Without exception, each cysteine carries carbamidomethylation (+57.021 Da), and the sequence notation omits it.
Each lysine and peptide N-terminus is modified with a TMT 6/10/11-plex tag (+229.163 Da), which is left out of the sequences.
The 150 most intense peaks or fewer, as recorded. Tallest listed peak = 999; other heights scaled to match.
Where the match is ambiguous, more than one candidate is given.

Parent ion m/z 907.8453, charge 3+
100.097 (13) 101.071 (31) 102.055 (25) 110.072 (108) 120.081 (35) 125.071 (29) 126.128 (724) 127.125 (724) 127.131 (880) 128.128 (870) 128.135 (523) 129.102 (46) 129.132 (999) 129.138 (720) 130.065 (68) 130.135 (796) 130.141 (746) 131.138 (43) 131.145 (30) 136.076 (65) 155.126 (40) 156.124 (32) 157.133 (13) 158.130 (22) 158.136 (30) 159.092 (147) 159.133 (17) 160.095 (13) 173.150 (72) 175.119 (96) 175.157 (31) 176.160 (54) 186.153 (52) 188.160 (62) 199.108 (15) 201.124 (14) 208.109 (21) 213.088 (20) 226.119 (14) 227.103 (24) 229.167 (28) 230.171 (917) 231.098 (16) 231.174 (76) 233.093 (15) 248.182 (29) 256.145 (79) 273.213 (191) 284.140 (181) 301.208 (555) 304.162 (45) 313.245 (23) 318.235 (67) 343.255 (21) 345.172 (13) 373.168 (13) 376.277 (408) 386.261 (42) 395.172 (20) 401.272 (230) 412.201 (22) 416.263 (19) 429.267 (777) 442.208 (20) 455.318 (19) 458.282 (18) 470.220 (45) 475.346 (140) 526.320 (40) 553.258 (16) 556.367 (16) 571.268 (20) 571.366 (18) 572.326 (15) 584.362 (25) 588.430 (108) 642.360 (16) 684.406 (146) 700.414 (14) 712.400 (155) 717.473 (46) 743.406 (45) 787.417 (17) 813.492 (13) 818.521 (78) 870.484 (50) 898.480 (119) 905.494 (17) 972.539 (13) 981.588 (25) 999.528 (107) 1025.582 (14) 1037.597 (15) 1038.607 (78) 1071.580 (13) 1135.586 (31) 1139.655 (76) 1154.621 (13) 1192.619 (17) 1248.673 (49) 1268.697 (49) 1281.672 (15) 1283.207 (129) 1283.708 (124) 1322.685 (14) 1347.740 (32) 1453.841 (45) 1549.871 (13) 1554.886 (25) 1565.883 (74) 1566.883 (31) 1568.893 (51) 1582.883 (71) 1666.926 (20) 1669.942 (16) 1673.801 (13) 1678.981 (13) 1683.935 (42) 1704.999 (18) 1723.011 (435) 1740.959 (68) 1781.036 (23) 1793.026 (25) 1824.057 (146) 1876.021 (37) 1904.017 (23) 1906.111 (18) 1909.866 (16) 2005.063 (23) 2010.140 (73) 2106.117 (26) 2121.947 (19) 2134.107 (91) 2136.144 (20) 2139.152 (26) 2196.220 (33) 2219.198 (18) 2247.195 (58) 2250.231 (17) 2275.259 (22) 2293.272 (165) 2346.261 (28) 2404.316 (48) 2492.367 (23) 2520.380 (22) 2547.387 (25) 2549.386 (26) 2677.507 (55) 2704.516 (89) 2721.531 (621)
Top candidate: AQPWWTPKETGYTELVK, confident, 99%
Modified residues: only the fixed ones
Precursor error: -0.2 ppm
Explained intensity: 85%
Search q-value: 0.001
Neutral mass: 2720.514 Da
What each peak is: 129.132 = reporter, 230.171 = tag ion, 127.131 = reporter, 128.128 = reporter, 130.135 = reporter, 429.267 = b2, 130.141 = reporter, 126.128 = reporter, 127.125 = reporter, 129.138 = reporter, 2721.531 = prec, 301.208 = b1, 128.135 = reporter, 1723.011 = y11, 376.277 = y1, 401.272 = a2, 273.213 = a1, 284.140 = int PW, 2293.272 = y15, 712.400 = b4, 159.092 = imm. W, 684.406 = a4, 1824.057 = y12, 475.346 = y2, 898.480 = b5, 588.430 = y3, 999.528 = b6, 2134.107 = b14, 256.145 = int PW-CO, 818.521 = y5, 1038.607 = y7, 1139.655 = y8, 231.174 = tag ion+i, 2010.140 = y13, 1582.883 = b9, 1740.959 = b11, 136.076 = imm. Y, 2247.195 = b15, 870.484 = a5, 1268.697 = y9, 2404.316 = y16-NH3, 717.473 = y4, 470.220 = int PWW, 1453.841 = b8, 131.138 = reporter, 1683.935 = b10, 526.320 = b3, 1876.021 = a12, 2196.220 = y14, 101.071 = imm. Q, 131.145 = reporter, 2346.261 = b16, 2106.117 = a14, 981.588 = y6, 584.362 = int PKE, 1554.886 = a9, 102.055 = imm. E, 2005.063 = b13, 1904.017 = b12, 2275.259 = y15-H2O, 412.201 = int QPW, 571.268 = int PWWT, 213.088 = int ET-H2O, 455.318 = int PK, 1704.999 = y11-H2O, 2219.198 = a15, 905.494 = int PKETGY, 231.098 = int ET, 556.367 = int TPK, 199.108 = int TP, 1025.582 = int PWWTPK, 226.119 = int QP, 160.095 = imm. W+i, 345.172 = int WW-CO, 373.168 = int WW

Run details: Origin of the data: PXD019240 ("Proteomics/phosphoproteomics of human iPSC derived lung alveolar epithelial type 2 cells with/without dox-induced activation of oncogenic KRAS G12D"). The biological material was derived from Homo sapiens. Experimental condition: strain: iPSC line with NKX2-1 GFP and SFTPC tdTomato reporters; material: iPSC-derived alveolar epithelial type 2 cells; genotype: doxycycline-inducible KRAS G12D in AAVS1; extract: whole proteome; tmt mix: doxycycline vs vehicle. Digestion was done with trypsin. For these measurements the instrument was Q Exactive HF-X. Fragment m/z values are singly charged equivalents where a charge could be assigned, and as recorded otherwise.